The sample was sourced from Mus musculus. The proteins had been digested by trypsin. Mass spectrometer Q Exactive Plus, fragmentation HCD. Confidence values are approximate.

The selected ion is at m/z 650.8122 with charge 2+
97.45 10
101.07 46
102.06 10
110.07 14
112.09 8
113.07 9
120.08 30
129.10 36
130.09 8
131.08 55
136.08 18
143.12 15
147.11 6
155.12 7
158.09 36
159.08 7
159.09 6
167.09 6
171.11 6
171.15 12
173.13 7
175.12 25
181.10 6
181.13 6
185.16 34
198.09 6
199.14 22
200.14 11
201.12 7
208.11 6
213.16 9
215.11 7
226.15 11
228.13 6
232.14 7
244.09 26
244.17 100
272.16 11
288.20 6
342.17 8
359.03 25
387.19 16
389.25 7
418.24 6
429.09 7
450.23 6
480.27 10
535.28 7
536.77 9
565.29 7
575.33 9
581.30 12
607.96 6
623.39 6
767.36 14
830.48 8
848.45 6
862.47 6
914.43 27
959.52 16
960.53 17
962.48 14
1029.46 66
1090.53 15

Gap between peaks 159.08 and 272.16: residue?
A residue mass of 113.08, that of leucine or isoleucine (L/I), matches the observed gap of 113.08.

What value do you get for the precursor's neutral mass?
That works out to 1299.610 Da: (m/z − 1.00728) × 2.

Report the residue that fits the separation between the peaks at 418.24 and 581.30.
A gap of 163.06 fits tyrosine (Y), residue mass 163.06.

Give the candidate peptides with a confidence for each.
  [Carbamidomethyl]-TIDFDAYSVGR: good, 85%

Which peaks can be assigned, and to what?
175.12 -> y1, 232.14 -> y2, 418.24 -> y4, 581.30 -> y5, 767.36 -> y7, 914.43 -> y8, 1029.46 -> y9, 159.08 -> b1, 272.16 -> b2, 387.19 -> b3, 158.09 -> y1-NH3, 215.11 -> y2-NH3, 131.08 -> a1, 244.17 -> a2, 112.09 -> imm(R-NH3), 120.08 -> imm(F), 136.08 -> imm(Y)

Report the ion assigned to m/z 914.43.
The ion at m/z 914.43 is y8, corresponding to the last 8 residues (FDAYSVGR), charge 1+.

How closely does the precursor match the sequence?
Compared with the calculated m/z (650.8120), the error amounts to +0.2 ppm.